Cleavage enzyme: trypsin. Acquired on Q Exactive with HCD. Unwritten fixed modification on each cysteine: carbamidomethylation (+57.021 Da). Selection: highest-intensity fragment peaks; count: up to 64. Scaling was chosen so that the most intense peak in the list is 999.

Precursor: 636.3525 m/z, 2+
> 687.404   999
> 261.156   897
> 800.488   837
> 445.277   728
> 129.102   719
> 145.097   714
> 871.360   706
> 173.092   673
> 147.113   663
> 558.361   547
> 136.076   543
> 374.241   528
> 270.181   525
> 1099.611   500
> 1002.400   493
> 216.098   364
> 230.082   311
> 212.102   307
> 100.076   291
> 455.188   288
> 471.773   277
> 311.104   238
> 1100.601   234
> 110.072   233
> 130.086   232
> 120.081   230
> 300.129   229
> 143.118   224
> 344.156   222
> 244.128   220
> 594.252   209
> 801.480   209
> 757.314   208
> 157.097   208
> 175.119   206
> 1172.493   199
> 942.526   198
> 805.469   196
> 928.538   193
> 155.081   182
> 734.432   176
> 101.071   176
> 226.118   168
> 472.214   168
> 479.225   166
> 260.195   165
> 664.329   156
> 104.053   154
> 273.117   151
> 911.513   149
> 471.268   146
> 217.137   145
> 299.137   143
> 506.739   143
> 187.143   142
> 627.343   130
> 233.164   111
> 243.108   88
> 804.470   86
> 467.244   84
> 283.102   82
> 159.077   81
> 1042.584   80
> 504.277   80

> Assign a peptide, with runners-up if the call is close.
1) ATGNQLELALNK (99%)

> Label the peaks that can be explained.
101.071 is immonium Q, 129.102 is y(1)-18, 130.086 is y(1)-17, 145.097 is a(2), 147.113 is y(1), 155.081 is b(2)-18, 159.077 is int(TG), 173.092 is b(2), 212.102 is b(3)-18, 243.108 is int(NQ), 244.128 is y(2)-17, 261.156 is y(2), 273.117 is int(TGN), 300.129 is int(GNQ), 344.156 is b(4), 374.241 is y(3), 445.277 is y(4), 455.188 is b(5)-17, 472.214 is b(5), 558.361 is y(5), 627.343 is prec-18^2, 687.404 is y(6), 800.488 is y(7), 911.513 is y(8)-17, 928.538 is y(8), 1042.584 is y(9), 1099.611 is y(10)
Probable co-eluting peptide: VGLMNYDNSMK/2 at m/z 636.29, with 157.097 is b(2), 270.181 is b(3), 479.225 is y(4), 594.252 is y(5), 757.314 is y(6), 871.360 is y(7), 1002.400 is y(8)